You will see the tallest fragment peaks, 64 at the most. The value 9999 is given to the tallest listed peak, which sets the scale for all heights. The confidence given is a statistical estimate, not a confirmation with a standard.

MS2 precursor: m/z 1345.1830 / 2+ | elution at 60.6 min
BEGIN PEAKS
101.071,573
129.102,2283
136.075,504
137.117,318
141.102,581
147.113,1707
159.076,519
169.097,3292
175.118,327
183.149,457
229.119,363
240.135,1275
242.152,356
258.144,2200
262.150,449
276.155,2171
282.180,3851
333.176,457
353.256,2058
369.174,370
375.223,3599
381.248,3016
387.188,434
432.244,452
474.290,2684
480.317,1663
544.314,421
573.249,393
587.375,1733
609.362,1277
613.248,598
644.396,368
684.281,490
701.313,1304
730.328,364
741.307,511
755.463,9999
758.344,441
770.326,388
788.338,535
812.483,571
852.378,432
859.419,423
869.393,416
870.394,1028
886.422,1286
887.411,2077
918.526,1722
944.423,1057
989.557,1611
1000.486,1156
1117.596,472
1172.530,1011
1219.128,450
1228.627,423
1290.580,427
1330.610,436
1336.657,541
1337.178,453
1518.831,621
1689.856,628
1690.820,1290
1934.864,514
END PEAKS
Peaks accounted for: Imm-Q 101.071, y(1)-H2O+ 129.102, Imm-Y 136.075, int PA-CO 141.102, y(1)+ 147.113, int AS 159.076, int PA 169.097, int VE 229.119, b(2)-H2O+ 240.135, b(2)+ 258.144, y(2)+ 276.155, int PAL 282.180, b(3)-H2O+ 369.174, y(3)+ 375.223, int PALV 381.248, b(3)+ 387.188, y(4)+ 474.290, int PALVV 480.317, y(5)+ 587.375, int PALVVE 609.362, b(5)-NH3+ 613.248, b(6)-NH3+ 684.281, b(6)+ 701.313, b(13)++ 730.328, y(7)+ 755.463, b(7)-H2O+ 770.326, b(7)+ 788.338, b(8)-H2O+ 869.393, b(8)-NH3+ 870.394, b(16)++ 886.422, b(8)+ 887.411, y(8)+ 918.526, y(9)+ 989.557, b(9)+ 1000.486, b(10)+ 1172.530, b(12)+ 1330.610, precursor-NH3++ 1336.657, y(15)+ 1689.856, b(17)+ 1934.864
Likeliest peptide: KEEENASVID(+57.02)SAELQAYPALVVEK
Probability correct: 0.90
Mods: carbamidomethylation on D10
Calculated mass: 2688.3494 Da
Share of listed intensity explained: 82%
Backbone bonds with an ion: 17 of 23
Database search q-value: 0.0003
Protein: DNA-dependent protein kinase catalytic subunit (PRKDC, P78527)
Protein positions: 3426-3449
Organism: Homo sapiens
Order not shown by the fragments: K1-E2, E4-A6, S11-A12, L14-Q15, P18-A19

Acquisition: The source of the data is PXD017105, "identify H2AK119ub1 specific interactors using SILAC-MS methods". The material is from Homo sapiens. Experimental condition: strain: HEK293T; material: nuclear extract pull-down; extract: mononucleosome pull-down, in-gel digest; bait: H2AK119ub1 mononucleosome and unmodified H2A mononucleosome mixed. Cleaved with trypsin. The measurements used Q Exactive as the mass spectrometer and HCD for fragmentation.